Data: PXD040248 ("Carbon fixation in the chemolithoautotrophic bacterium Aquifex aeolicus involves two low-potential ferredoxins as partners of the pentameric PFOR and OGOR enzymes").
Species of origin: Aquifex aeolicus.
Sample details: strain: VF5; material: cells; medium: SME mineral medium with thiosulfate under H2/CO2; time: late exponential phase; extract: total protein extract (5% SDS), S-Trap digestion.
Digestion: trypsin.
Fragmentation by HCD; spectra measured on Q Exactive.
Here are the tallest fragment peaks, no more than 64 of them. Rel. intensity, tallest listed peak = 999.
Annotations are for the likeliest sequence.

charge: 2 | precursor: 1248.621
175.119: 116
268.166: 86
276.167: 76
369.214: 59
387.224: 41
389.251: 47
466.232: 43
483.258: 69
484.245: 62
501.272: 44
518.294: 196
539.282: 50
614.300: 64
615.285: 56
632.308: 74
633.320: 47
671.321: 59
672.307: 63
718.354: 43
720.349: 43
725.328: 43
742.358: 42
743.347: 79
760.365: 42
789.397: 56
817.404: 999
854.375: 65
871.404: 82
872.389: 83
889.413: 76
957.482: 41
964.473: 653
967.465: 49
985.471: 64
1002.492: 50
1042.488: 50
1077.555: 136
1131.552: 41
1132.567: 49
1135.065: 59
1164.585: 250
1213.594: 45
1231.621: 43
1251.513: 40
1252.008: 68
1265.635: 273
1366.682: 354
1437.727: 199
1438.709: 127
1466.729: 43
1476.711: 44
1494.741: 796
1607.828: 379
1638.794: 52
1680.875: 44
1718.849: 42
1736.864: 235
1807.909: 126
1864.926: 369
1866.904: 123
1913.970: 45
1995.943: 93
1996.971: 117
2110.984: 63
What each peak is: 175.119 y1 +R, 276.167 y2 +T, 389.251 y3 +I, 518.294 y4 +E, 633.320 y5 +D, 720.349 y6 +S, 817.404 y7 +P, 964.473 y8 +F, 1077.555 y9 +I, 1164.585 y10 +S, 1265.635 y11 +T, 1366.682 y12 +T, 1437.727 y13 +A, 1494.741 y14 +G, 1607.828 y15 +L, 1736.864 y16 +E, 1807.909 y17 +A, 1864.926 y18 +G, 387.224 b4, 632.308 b6 +NM, 760.365 b8 +GA, 889.413 b9 +E, 1002.492 b10 +L, 1718.849 y16-18, 268.166 b3-18, 369.214 b4-18, 483.258 b5-18, 484.245 b5-17, 614.300 b6-18, 615.285 b6-17, 671.321 b7-18, 672.307 b7-17, 742.358 b8-18, 871.404 b9-18, 872.389 b9-17, 985.471 b10-17, 1042.488 b11-17, 1213.594 b13-18
Best hit: ATITNMGAELGATTSIFPSDEITR (prob. 0.99)
Formula: C106H174N28O39S | Theoretical neutral mass: 2495.2214 Da | Explained intensity: 81% | Backbone bonds with an ion: 19 of 23 | Protein: Aconitate hydratase A (aco, O67656) | Protein's organism: Aquifex aeolicus